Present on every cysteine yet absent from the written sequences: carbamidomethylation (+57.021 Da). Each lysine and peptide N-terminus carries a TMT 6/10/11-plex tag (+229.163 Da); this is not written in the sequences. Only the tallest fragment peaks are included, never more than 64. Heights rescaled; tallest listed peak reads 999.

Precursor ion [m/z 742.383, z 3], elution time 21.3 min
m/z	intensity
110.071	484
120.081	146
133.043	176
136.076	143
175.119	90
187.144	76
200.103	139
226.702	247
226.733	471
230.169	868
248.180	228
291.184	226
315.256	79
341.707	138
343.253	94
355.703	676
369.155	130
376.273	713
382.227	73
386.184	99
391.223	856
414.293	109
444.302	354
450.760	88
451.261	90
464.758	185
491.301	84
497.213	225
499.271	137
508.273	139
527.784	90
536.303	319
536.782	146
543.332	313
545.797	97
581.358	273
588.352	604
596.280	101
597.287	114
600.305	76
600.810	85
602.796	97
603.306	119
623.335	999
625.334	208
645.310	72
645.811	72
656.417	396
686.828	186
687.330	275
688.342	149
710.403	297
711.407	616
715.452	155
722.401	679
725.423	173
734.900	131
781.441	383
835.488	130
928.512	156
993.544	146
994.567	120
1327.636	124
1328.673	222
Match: TLHEAFSGCGTIVSCK
Match confidence: confident
Modifications: only the fixed ones | Theoretical neutral mass: 2224.1386 Da | Matched intensity: 59% | Bond coverage: 14 of 15 | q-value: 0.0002 | Measured neutral mass: 2224.127 Da
Identified fragments: {"110.07": "imm(H)", "120.08": "imm(F)", "133.04": "imm(C(cam))", "230.17": "intact tag", "291.18": "b3²⁺", "355.70": "b4²⁺", "376.27": "y1", "391.22": "b5²⁺", "444.30": "b2", "464.76": "b6²⁺", "499.27": "b7-H2O²⁺", "508.27": "b7²⁺", "527.78": "b8-H2O²⁺", "536.30": "y2", "536.78": "b8²⁺", "581.36": "b3", "597.29": "y9-NH3²⁺", "623.34": "y3", "645.31": "b10²⁺", "645.81": "b10²⁺ isotope", "686.83": "b11-H2O²⁺", "687.33": "b11-H2O²⁺ isotope", "710.40": "b4", "722.40": "y4", "781.44": "b5", "835.49": "y5", "928.51": "b6", "993.54": "y7"}

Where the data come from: The material is from Arabidopsis thaliana. Conditions of this sample: material: whole seedlings. The proteins had been digested by trypsin. Instrument used: Q Exactive. Fragmentation used: HCD.